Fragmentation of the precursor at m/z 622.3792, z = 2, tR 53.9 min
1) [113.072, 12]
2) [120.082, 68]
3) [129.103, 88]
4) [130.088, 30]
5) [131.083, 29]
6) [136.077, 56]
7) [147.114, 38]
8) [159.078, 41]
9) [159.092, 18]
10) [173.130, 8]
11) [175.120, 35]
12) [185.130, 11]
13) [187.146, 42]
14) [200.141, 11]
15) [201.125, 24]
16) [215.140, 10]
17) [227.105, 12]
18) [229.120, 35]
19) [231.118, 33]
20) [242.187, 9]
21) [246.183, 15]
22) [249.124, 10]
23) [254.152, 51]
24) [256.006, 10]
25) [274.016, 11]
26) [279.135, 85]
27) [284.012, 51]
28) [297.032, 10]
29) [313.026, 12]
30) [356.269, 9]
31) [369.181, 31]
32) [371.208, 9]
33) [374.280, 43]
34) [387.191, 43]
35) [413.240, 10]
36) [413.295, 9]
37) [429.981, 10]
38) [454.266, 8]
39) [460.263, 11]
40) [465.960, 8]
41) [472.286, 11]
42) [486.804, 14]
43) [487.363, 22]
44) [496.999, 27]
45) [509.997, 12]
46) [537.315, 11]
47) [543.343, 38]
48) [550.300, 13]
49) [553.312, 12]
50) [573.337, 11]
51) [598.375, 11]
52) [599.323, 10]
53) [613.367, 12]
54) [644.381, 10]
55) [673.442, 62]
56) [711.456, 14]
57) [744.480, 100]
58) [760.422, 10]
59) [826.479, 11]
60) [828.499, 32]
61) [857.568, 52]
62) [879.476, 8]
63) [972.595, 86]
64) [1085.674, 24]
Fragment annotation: y1 +K = 147.11, y2 +V = 246.18, y3 +K = 374.28, y4 +L = 487.36, y5 +W = 673.44, y6 +A = 744.48, y7 +L = 857.57, y8 +D = 972.60, y8++ = 486.80, y9 +L = 1085.67, y9++ = 543.34, b2 +GT = 159.08, b4 +LD = 387.19, y1-H2O = 129.10, y1-NH3 = 130.09, y3-H2O = 356.27, b3-H2O = 254.15, b4-H2O = 369.18, a2 = 131.08, precursor-H2O++ = 613.37, int LA = 185.13, int TL-CO = 187.15, int LD-CO = 201.13, int TL = 215.14, int LD = 229.12, int LK = 242.19, int LAW = 371.21, int LDLA = 413.24, imm W = 159.09
Suggested sequence: GTLDLAWLKVK 99%
Modifications: none | Formula: C59H98N14O15 | Precursor mass error: +8.2 ppm | Share of listed intensity explained: 60% | Measured neutral mass: 1242.744 Da

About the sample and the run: Source organism: Homo sapiens. Fragmentation | HCD.